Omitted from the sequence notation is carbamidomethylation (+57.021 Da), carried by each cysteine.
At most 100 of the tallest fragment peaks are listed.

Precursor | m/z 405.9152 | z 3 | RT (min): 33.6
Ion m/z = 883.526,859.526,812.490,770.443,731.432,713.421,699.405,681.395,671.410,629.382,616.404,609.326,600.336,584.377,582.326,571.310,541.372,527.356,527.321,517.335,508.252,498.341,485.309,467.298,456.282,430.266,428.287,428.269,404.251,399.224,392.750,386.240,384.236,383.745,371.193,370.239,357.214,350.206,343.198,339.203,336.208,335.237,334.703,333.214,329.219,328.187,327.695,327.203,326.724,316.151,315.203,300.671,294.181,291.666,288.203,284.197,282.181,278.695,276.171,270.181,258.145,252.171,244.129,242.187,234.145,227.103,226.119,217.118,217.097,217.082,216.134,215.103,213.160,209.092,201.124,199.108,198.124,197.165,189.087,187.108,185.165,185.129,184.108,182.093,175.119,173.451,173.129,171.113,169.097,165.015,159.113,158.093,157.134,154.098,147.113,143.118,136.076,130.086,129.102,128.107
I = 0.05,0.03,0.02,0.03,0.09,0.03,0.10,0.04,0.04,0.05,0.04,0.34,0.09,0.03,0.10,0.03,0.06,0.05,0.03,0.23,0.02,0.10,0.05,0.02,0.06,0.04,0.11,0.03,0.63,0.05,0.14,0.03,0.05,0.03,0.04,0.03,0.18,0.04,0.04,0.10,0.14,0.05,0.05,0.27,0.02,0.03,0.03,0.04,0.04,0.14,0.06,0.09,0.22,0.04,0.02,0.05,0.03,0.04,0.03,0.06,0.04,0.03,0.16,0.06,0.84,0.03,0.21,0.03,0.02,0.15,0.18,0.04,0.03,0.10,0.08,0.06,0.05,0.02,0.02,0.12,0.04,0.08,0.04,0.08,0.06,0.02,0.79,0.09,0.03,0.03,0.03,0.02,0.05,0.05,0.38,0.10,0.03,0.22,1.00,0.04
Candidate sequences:
- DKIKDVLAVSK (confidence 99%)
Formula: C54H98N14O17
Theoretical neutral mass: 1214.7234 Da
Mass error: +0.3 ppm
Share of listed intensity explained: 63%
Bond coverage: 9 of 10
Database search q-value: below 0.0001
Source protein: Rhodanese domain-containing protein (SMUL_0902, A0AA86AL17)
Position in protein: 138-148
Taxon: Sulfurospirillum multivorans
Peak assignments:
129.102	y1-H2O
130.086	y1-NH3
143.118	internal AV-CO
147.113	y1
157.134	internal LA-CO
159.113	internal VS-CO
169.097	internal VS-H2O
171.113	internal AV
185.129	internal LA
185.165	internal VL-CO
187.108	internal VS
213.160	internal VL
215.103	internal DV
216.134	a2
217.118	y2-NH3
226.119	b2-H2O
227.103	b2-NH3
234.145	y2
242.187	internal KI
244.129	b2
258.145	internal AVS
284.197	internal VLA
291.666	b5-H2O^2
300.671	b5^2
315.203	y3-H2O
328.187	internal DVL
329.219	a3
333.214	y3
339.203	b3-H2O
343.198	internal KDV
350.206	b6^2
357.214	b3
386.240	y4-H2O
399.224	internal DVLA
404.251	y4
430.266	y8^2
456.282	internal IKDV
467.298	b4-H2O
485.309	b4
517.335	y5
582.326	b5-H2O
600.336	b5
616.404	y6
671.410	a6
681.395	b6-H2O
699.405	b6
713.421	y7-H2O
731.432	y7
812.490	b7
859.526	y8
883.526	b8

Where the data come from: The study covers Sulfurospirillum multivorans and Sulfurospirillum cavolei NBRC 109482. Sample conditions: material: cells; extract: crude extract, short SDS gel cleanup. The enzyme used for digestion was trypsin. The mass spectrometer used was Orbitrap Fusion, with HCD as the fragmentation method.